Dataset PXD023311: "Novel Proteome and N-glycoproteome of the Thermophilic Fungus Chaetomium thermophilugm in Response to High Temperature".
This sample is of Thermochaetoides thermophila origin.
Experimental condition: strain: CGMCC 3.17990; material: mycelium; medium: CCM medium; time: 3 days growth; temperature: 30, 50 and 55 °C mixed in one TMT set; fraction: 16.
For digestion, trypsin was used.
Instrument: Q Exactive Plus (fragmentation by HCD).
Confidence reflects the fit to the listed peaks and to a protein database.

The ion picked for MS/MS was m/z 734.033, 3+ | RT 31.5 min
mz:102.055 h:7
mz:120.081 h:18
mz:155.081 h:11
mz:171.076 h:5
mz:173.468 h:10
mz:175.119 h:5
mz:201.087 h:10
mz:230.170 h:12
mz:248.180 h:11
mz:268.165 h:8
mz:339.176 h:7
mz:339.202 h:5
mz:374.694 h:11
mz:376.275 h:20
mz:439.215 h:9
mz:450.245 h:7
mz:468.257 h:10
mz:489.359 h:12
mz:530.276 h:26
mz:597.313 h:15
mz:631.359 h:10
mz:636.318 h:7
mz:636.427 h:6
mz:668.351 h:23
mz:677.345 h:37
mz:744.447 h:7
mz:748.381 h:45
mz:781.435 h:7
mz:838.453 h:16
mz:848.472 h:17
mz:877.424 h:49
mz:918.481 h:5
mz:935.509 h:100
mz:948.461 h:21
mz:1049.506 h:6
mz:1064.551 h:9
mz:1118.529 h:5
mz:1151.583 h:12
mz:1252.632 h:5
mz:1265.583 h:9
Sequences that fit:
#1 (+229.16)-GQDFAEATSEPGLAFAFGR - 0.99
Formula: C96[13C]4H147N24[15N]O31; Intensity explained: 79%; Bond coverage: 14 of 18; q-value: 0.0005; Protein match: Aspartic-type endopeptidase-like protein (CTHT_0016370, G0S288); Organism: Chaetomium thermophilum; Measured neutral mass: 2199.077 Da; Residues the ladder does not order: G1-D3, A16-G18
Fragment annotation: 935.51 = y9 | 877.42 = b6 | 748.38 = b5 | 677.35 = b4 | 530.28 = b3 | 668.35 = y6 | 948.46 = b7 | 120.08 = F immonium | 838.45 = y8 | 597.31 = y5 | 230.17 = intact tag | 1151.58 = y11 | 155.08 = PG internal | 201.09 = AE internal | 468.26 = y9++ | 1064.55 = y10 | 1265.58 = b10 | 268.17 = PGL internal | 450.25 = y4 | 102.06 = E immonium | 781.44 = y7 | 1049.51 = b8 | 175.12 = y1 | 1118.53 = b9-H2O | 339.20 = PGLA internal | 918.48 = y9-NH3 | 1252.63 = y12